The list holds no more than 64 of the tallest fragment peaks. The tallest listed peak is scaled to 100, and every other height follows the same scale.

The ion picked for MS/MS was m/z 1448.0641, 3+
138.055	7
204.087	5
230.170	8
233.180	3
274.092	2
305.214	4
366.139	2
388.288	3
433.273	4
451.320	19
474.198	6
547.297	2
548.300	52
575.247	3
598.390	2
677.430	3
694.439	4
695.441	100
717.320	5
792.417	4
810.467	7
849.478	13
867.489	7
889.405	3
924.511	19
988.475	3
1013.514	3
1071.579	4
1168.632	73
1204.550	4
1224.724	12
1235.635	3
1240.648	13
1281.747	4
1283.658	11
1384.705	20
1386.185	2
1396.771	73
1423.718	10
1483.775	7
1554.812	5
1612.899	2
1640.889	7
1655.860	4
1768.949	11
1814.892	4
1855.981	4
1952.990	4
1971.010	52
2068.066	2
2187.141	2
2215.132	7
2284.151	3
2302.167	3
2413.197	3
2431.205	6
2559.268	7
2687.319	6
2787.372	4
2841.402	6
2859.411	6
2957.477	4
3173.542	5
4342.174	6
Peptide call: [TMTpro]-GADPFK[TMTpro]GDPFQSDPFSEQQTAVTDPFGGDPFK[TMTpro]
Probability: 0.99
Chemical formula: C179[13C]21H292N40[15N]6O61
Precursor mass error: +0.4 ppm
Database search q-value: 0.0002
From protein: Epidermal growth factor receptor substrate 15-like 1 (Eps15l1, A0A8I6A726)
Residues: 633-664
Protein's organism: Rattus norvegicus
Order not fixed by the main ion series: G1-A2, P4-F5, P9-F10
Fragment assignments: {"cleaved tag": 305.214, "b2": 433.273, "y1": 451.320, "int. PFGGD": 474.198, "b3": 548.300, "int. PFQSD": 575.247, "y2": 598.390, "y3-H2O": 677.430, "y3": 695.441, "int. PFSEQQ": 717.320, "b5": 792.417, "y4": 810.467, "y5-H2O": 849.478, "y5": 867.489, "y6": 924.511, "y7": 1071.579, "y8": 1168.632, "b6": 1224.724, "b7": 1281.747, "y9": 1283.658, "y10": 1384.705, "b20-NH3++": 1386.185, "b8": 1396.771, "y11": 1483.775, "y12": 1554.812, "a10": 1612.899, "b10": 1640.889, "y13": 1655.860, "b11": 1768.949, "b12": 1855.981, "b13-H2O": 1952.990, "b13": 1971.010, "b14": 2068.066, "a15": 2187.141, "b15": 2215.132, "b16-H2O": 2284.151, "b16": 2302.167, "b17-H2O": 2413.197, "b17": 2431.205, "b18": 2559.268, "b19": 2687.319, "b21-H2O": 2841.402, "b21": 2859.411, "precursor": 4342.174}

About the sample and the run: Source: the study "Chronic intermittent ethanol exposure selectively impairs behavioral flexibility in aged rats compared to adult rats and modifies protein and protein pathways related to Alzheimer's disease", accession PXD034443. The sample was obtained from Rattus norvegicus. The sample: material: hippocampus; time: young adult (8 weeks old at start); tmt mix: ethanol gavage and water gavage rats; fraction: 24. Proteins were cut into peptides with trypsin. Note that the instrument was Q Exactive HF.